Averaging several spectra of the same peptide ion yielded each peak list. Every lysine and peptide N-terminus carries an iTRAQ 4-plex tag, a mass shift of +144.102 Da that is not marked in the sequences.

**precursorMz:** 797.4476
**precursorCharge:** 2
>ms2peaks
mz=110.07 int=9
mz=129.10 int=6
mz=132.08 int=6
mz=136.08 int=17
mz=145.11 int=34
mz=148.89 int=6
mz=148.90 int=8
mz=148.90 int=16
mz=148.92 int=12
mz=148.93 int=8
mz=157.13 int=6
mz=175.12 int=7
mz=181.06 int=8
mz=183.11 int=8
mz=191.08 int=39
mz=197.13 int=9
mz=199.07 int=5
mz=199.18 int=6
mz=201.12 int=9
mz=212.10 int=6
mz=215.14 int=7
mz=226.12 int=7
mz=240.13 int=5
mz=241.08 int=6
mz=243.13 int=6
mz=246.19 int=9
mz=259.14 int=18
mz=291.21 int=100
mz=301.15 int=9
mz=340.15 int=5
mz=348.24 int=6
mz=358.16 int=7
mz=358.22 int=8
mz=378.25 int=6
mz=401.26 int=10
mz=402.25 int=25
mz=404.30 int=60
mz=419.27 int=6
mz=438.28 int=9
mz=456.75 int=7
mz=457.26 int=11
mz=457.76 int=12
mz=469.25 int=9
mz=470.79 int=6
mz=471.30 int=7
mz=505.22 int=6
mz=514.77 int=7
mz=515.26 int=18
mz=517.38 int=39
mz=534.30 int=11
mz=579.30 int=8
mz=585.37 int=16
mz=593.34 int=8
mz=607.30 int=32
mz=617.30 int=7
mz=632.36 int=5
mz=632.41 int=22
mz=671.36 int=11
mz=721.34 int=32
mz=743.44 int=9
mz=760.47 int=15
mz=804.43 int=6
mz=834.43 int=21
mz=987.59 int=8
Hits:
- FWENIQDILK, 99%
Modified residues: only the fixed ones; Formula: C70[13C]6H116N16[15N]2O19; Order taken from the database: F1-E3
Annotated peaks: 291.21 y1; 404.30 y2; 517.38 y3; 632.41 y4; 760.47 y5; 987.59 y7; 607.30 b3; 721.34 b4; 834.43 b5; 743.44 y5-NH3; 579.30 a3; 145.11 cleaved tag

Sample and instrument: Sample: Plasmodium falciparum. Fragmentation was carried out by HCD.